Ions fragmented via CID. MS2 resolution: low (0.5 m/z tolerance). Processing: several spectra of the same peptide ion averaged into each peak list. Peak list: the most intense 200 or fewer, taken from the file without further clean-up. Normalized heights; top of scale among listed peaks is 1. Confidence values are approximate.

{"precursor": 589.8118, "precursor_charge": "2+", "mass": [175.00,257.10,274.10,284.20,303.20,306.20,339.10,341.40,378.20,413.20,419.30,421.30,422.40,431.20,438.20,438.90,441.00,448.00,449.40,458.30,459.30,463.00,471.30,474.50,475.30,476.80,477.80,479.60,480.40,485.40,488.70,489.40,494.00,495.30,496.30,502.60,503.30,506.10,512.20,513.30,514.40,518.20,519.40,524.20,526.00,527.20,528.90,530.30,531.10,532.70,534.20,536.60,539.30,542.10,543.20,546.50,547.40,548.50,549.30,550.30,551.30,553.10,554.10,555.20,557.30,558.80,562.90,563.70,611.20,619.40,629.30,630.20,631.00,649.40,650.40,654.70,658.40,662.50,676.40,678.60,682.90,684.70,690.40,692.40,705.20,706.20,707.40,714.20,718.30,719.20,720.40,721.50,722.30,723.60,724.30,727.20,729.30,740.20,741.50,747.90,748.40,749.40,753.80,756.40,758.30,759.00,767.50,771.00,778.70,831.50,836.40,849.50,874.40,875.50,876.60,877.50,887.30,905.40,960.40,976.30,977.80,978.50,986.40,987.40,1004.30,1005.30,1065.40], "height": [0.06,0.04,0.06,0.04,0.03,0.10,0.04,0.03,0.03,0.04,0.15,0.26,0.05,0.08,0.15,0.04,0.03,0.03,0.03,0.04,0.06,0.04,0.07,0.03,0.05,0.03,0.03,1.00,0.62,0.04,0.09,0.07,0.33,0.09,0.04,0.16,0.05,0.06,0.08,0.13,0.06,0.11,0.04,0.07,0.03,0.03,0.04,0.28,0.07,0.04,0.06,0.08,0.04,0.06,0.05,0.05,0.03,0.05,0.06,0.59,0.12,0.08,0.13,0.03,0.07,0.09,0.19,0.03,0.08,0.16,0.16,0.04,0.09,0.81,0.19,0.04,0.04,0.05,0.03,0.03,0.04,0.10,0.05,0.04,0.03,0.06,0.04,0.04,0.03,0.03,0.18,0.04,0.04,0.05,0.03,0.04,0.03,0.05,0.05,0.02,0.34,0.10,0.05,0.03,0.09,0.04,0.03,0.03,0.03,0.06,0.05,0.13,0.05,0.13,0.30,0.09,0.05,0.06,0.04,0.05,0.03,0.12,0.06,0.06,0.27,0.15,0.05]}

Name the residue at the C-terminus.
It is arginine (R).

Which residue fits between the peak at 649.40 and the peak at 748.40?
The difference is 99.00, which corresponds to valine (V), residue mass 99.07.

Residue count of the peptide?
Residue count: 10.

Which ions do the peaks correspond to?
274.10 y2 +VR, 421.30 y3 +F, 550.30 y4 +E, 649.40 y5 +V, 748.40 y6 +V, 876.60 y7 +Q, 303.20 b3 +SSQ, 431.20 b4 +Q, 530.30 b5 +V, 629.30 b6 +V, 758.30 b7 +E, 905.40 b8 +F, 494.00 y8-H2O^2, 413.20 b4-H2O, 512.20 b5-H2O, 513.30 b5-NH3, 422.40 y3 isotope, 514.40 b5-NH3 isotope, 551.30 y4 isotope, 630.20 b6 isotope, 650.40 y5 isotope, 749.40 y6 isotope, 877.50 y7 isotope

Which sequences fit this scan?
SSQQVVEFVR [confident, 99%]

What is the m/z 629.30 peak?
At m/z 629.30 the ion is b6, which denotes the first 6 residues (SSQQVV), charge 1+.

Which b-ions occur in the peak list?
b3, b4, b5, b6, b7 and b8.

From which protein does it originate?
Protein phosphatase 2C homolog 2 (ptc2, Q09172), residues 240 to 249.

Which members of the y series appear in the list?
y2, y3, y4, y5, y6 and y7.